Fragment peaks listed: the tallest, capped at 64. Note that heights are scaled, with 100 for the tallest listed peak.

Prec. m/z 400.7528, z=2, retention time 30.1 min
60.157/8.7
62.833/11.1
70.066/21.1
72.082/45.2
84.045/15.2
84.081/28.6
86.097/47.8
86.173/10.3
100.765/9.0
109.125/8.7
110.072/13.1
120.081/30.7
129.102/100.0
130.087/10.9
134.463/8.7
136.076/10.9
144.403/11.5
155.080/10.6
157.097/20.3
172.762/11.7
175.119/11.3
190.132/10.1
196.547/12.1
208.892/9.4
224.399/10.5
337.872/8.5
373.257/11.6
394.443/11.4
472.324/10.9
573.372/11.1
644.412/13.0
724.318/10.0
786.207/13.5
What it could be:
#1 GVATVVVR: 0.99
Formula: C35H65N11O10
Monoisotopic mass: 799.4916 Da
Precursor error: -0.7 ppm
Matched intensity: 39%
Bonds covered: 5 of 7
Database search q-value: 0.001
Protein: protein-glutamine gamma-glutamyltransferase (tgm2l, A0A671VEC6)
Taxon: Sparus aurata
Residues the ladder does not order: G1-V2
Peak labels:
72.082 immonium V
129.102 a2
157.097 b2
175.119 y1
373.257 y3
472.324 y4
573.372 y5
644.412 y6

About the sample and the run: Taxon: Sparus aurata. Liver proteins extracted in urea/thiourea/CHAPS, cleaned up, SP3 digestion with Trypsin/LysC; 500 ng peptides on nanoLC (50 cm C18 EASY-Spray) coupled to Q Exactive, positive-mode DDA top-10 HCD, label-free. For digestion, trypsin was used. The instrument used was Q Exactive.